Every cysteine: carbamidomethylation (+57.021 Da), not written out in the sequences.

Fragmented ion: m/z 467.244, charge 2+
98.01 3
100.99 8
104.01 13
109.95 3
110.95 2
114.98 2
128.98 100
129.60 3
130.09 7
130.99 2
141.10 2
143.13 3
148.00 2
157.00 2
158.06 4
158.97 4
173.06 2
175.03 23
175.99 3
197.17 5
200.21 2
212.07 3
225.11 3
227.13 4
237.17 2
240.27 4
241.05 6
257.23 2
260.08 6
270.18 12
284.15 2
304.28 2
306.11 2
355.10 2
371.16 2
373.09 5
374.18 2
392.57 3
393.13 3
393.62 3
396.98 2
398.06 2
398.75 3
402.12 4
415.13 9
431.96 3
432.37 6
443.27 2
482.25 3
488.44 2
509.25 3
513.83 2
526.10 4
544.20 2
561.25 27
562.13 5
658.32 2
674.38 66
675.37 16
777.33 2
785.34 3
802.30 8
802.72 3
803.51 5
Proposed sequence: MKLEQER
Assignment confidence: 90%
Next best: -
Modified residues: none; Formula: C38H68N12O13S; Intensity explained: 39%; Bond coverage: 5 of 6; Measured neutral mass: 932.473 Da
What each peak is: 175.03 is y1, 304.28 is y2, 432.37 is y3, 561.25 is y4, 674.38 is y5, 260.08 is b2, 373.09 is b3, 158.06 is y1-NH3, 415.13 is y3-NH3, 785.34 is y6-NH3, 562.13 is y4 isotope, 675.37 is y5 isotope

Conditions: Species of origin: Homo sapiens. The sample: strain: U2OS; material: cell lysate immunoprecipitate; treatment: untreated control; antibody: control IgG; extract: immunoprecipitation, on-bead digestion. The protein sample was treated with trypsin for digestion. The instrument was Orbitrap Fusion Lumos, and the fragmentation method was HCD. Fragment m/z values are accurate only to about 0.5.